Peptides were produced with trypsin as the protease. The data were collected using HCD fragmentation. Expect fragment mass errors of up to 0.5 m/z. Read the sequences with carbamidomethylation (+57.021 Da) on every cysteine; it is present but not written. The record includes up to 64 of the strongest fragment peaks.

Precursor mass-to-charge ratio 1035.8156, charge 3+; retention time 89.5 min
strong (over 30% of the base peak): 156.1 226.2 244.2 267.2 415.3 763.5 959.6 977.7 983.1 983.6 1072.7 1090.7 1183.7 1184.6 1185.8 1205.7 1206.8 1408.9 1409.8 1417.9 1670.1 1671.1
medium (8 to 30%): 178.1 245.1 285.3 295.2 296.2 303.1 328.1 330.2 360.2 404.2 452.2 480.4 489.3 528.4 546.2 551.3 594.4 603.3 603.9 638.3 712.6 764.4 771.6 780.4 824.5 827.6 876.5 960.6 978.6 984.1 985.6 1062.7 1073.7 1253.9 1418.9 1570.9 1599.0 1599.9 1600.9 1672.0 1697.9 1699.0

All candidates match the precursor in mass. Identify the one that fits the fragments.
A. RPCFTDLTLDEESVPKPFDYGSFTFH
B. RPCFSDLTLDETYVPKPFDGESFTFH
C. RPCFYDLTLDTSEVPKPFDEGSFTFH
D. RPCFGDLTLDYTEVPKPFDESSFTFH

B - RPCFSDLTLDETYVPKPFDGESFTFH. Matched b and y ions per candidate: 7 for A, 19 for B, 11 for C and 5 for D.

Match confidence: very high, 99%
Fragment matches:
y1 156.1
y2-H2O 285.3
y3 404.2
b8^2 489.3
b9^2 546.2
y4 551.3
b10^2 603.3
b6 763.5
b6+i 764.4
y7 824.5
b7 876.5
b8-H2O 959.6
b8 977.7
b8+i 978.6
a9 1062.7
b9-H2O 1072.7
b9-H2O+i 1073.7
b9 1090.7
y10 1183.7
y10+i 1184.6
b10 1205.7
b10+i 1206.8
y12 1408.9
y12+i 1409.8
b12-H2O or y24-H2O^2 1417.9
b13 1599.0
b13+i 1599.9
b14 1697.9
b14+i 1699.0